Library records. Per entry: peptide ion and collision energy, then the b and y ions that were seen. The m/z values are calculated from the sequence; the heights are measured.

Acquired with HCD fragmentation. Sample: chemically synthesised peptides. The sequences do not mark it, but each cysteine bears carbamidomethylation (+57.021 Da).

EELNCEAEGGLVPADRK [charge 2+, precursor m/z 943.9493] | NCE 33
259.09=16 [b2]
303.21=19 [y2]
372.18=4 [b3]
418.24=3 [y3]
486.22=4 [b4]
489.28=3 [y4]
586.33=100 [y5]
646.25=3 [b5]
685.40=14 [y6]
701.34=4 [y13^2]
775.29=2 [b6]
798.48=4 [y7]
814.91=7 [y15^2]
846.33=2 [b7]
855.50=9 [y8]
879.43=2 [y16^2]
912.53=35 [y9]
975.37=2 [b8]
1041.57=18 [y10]
1089.42=3 [b10]
1112.61=21 [y11]
1202.50=2 [b11]
1241.65=11 [y12]
1301.57=2 [b12]
1401.68=8 [y13]
1515.72=3 [y14]

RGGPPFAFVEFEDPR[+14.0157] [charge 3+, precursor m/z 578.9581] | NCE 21
189.13=3 [y1]
233.13=3 [b5^2]
286.19=92 [y2]
339.17=10 [y5^2]
342.18=26 [b7^2]
401.21=17 [y3]
403.69=5 [y6^2]
415.72=62 [b8^2]
453.22=12 [y7^2]
465.26=63 [b5]
526.76=6 [y8^2]
529.77=40 [b10^2]
530.26=42 [y4]
562.27=5 [y9^2]
603.31=17 [b11^2]
612.33=15 [b6]
677.33=86 [y5]
683.36=80 [b7]
806.37=100 [y6]
830.43=99 [b8]
905.44=23 [y7]
929.50=23 [b9]
1052.50=4 [y8]
1058.54=29 [b10]

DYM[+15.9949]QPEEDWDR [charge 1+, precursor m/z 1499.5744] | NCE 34
175.12=74 [y1]
279.10=4 [b2]
290.15=5 [y2]
426.13=3 [b3]
476.23=100 [y3]
554.19=3 [b4]
591.25=21 [y4]
720.29=18 [y5]
849.34=2 [y6]
946.39=13 [y7]
1074.45=5 [y8]

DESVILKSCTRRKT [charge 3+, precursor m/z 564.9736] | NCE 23
575.33=33 [y9^2]
631.87=100 [y10^2]
724.92=100 [y12^2]